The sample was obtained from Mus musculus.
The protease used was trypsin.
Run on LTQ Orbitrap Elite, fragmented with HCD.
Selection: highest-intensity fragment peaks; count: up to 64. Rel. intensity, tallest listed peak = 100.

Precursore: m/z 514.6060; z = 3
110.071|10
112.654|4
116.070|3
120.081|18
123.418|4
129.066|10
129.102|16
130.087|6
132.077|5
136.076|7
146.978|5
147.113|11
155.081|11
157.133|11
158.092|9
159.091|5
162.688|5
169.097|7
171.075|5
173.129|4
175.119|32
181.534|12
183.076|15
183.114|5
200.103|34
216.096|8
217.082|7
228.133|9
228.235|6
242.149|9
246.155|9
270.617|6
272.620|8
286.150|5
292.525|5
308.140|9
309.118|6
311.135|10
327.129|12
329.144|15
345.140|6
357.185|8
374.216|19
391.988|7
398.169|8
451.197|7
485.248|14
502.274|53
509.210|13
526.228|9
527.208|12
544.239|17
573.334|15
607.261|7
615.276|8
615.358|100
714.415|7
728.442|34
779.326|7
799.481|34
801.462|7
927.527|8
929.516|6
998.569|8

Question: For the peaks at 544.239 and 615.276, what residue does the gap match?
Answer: Measured gap 71.037 versus residue mass 71.037: a match to alanine (A).

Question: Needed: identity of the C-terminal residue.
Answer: That is arginine (R).

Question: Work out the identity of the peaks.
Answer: y1 (175.119), y2 (246.155), y3 (374.216), y4 (502.274), y5 (615.358), y6 (728.442), y7 (799.481), y8 (927.527), y9 (998.569), b2 (200.103), b3 (329.144), b5 (544.239), b6 (615.276), y1-NH3 (158.092), y3-NH3 (357.185), y4-NH3 (485.248), b2-NH3 (183.076), b3-H2O (311.135), b4-H2O (398.169), b5-H2O (526.228), b5-NH3 (527.208), SQ internal (216.096), ES internal (217.082), LQ internal (242.149), QES-H2O internal (327.129), QES internal (345.140)

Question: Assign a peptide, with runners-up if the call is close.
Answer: AQESQAQAILQQAR
Probability correct: 99%

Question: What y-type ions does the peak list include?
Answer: y1, y2, y3, y4, y5, y6, y7, y8 and y9.

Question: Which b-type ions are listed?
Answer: b2, b3, b5 and b6.

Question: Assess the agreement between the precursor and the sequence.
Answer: Theoretical m/z 514.6059; mass error +0.3 ppm.